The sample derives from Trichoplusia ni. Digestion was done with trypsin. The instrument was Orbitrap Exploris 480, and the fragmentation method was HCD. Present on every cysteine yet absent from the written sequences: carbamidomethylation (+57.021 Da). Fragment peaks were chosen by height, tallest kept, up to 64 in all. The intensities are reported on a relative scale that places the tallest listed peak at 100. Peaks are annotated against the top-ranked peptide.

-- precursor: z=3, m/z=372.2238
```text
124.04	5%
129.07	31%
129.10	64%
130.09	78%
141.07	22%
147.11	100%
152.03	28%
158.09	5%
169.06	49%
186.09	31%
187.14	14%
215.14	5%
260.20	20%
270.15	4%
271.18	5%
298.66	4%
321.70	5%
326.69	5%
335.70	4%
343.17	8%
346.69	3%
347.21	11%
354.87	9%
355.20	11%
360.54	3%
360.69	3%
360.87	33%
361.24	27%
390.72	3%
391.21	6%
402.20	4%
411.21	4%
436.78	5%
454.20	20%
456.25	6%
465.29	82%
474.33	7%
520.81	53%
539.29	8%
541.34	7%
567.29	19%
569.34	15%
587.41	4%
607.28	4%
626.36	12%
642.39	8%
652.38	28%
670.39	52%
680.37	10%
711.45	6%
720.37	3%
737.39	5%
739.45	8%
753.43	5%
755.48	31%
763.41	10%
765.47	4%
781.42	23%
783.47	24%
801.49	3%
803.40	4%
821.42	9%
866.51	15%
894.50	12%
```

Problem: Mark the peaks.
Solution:
147.11 y1
260.20 y2
361.24 y3
474.33 y4
587.41 y5
436.78 y7^2
465.29 y8^2
186.09 b2
129.10 y1-H2O
130.09 y1-NH3
520.81 y9-NH3^2
169.06 b2-NH3
737.39 b7-NH3
158.09 a2
187.14 int. IT-CO
215.14 int. IT
343.17 int. GER
456.25 int. GERI

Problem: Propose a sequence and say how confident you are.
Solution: GQGERIITIK
Est. probability: 99%